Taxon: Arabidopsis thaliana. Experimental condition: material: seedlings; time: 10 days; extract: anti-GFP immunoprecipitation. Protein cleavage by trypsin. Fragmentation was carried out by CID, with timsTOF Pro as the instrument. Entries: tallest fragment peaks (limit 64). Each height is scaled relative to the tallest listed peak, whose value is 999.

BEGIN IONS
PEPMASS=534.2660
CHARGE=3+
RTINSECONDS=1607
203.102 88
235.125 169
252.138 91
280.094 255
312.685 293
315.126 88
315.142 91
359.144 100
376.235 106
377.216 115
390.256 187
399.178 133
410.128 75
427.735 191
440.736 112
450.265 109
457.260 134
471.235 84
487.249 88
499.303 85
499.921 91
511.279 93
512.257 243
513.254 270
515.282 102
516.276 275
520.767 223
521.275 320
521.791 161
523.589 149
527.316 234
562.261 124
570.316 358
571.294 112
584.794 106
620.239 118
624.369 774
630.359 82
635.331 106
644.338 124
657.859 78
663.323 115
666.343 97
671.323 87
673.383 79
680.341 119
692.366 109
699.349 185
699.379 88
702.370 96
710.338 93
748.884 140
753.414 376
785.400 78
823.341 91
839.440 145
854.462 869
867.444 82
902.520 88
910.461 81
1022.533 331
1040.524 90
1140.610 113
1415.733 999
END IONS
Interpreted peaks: y3 +SKR at 390.256, y4 +H at 527.316, y5 +P at 624.369, y5^2 at 312.685, y6 +E at 753.414, y7 +T at 854.462, y7^2 at 427.735, y9^2 +VW at 570.316, y11 +EF at 1415.733, y8-H2O at 1022.533, y8-NH3^2 at 512.257, y10-NH3^2 at 635.331, int PH at 235.125
Proposed sequence: NAEFVWTEPHSKR - 0.99
Error: -2.0 ppm
Intensity explained: 45%
Bond coverage: 7 of 12
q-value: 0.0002
Order taken from the database: N1-A2, E3-F4, V5-W6, S11-R13